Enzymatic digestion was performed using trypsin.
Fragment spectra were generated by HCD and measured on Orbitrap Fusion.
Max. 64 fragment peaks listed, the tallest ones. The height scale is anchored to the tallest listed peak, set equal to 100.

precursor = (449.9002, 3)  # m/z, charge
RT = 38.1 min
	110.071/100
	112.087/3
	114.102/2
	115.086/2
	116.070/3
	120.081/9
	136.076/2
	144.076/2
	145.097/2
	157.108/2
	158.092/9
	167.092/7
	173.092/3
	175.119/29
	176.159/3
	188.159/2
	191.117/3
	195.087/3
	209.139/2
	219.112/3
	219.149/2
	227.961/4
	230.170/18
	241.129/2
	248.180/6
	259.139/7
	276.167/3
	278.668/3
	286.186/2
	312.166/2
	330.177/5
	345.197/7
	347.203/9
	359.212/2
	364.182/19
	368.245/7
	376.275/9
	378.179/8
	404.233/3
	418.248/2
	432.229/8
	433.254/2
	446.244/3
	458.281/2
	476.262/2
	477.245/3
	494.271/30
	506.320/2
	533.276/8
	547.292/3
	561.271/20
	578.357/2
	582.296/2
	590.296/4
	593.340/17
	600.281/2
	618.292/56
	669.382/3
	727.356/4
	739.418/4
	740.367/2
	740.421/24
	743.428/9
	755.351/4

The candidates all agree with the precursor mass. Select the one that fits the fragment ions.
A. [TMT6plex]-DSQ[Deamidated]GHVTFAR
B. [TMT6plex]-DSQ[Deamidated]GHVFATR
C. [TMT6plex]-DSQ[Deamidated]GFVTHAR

Option B.

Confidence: 99%
Labelled peaks: 175.119 [y1] | 276.167 [y2] | 347.203 [y3] | 494.271 [y4] | 593.340 [y5] | 345.197 [b1] | 432.229 [b2] | 561.271 [b3] | 618.292 [b4] | 755.351 [b5] | 378.179 [b5^2+] | 157.108 [y1-H2O] | 158.092 [y1-NH3] | 259.139 [y2-NH3] | 330.177 [y3-NH3] | 476.262 [y4-H2O] | 477.245 [y4-NH3] | 600.281 [b4-H2O] | 404.233 [a2] | 533.276 [a3] | 590.296 [a4] | 727.356 [a5] | 145.097 [int AT-CO] | 167.092 [int GH-CO] | 173.092 [int AT] | 191.117 [int FA-CO] | 195.087 [int GH] | 219.112 [int FA] | 110.071 [imm(H)] | 112.087 [imm(R-NH3)] | 120.081 [imm(F)] | 230.170 [whole tag]